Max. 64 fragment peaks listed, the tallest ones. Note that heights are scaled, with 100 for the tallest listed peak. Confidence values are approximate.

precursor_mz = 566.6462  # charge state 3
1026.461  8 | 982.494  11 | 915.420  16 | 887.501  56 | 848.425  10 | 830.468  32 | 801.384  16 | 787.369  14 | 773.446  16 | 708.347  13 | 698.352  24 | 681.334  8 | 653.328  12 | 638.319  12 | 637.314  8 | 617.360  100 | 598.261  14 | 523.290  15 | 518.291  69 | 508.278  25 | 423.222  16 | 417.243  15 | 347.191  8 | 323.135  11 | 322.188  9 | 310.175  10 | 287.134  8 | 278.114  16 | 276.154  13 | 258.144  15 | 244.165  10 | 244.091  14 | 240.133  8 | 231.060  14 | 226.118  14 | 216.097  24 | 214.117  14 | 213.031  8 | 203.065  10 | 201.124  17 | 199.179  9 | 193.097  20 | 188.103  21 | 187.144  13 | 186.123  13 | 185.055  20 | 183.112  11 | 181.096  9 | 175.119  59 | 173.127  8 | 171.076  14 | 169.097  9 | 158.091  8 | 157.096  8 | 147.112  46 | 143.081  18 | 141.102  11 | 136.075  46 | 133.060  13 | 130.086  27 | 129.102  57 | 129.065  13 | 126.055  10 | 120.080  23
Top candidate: VNGK[Carbamidomethyl]AGNLGGGVVTIER
Confidence: 65%
Not ruled out: [Carbamidomethyl]-VNGKAGNLGGGVVTIER, probability 10%
Same sequence; the site is what is uncertain.
Neutral mass: 1696.917 Da
Ions assigned (first sequence): 158.091 (y1-NH3) | 175.119 (y1) | 186.123 (a2) | 214.117 (b2) | 287.134 (y2-NH3) | 417.243 (y3) | 518.291 (y4) | 617.360 (y5) | 681.334 (b7-NH3) | 698.352 (b7) | 773.446 (y7) | 830.468 (y8) | 887.501 (y9) | 982.494 (b11)

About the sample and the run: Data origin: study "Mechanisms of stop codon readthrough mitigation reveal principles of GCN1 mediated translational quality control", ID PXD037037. Species in the dataset: Caenorhabditis elegans and Homo sapiens. Protease used: trypsin. Instrument: Q Exactive HF, HCD.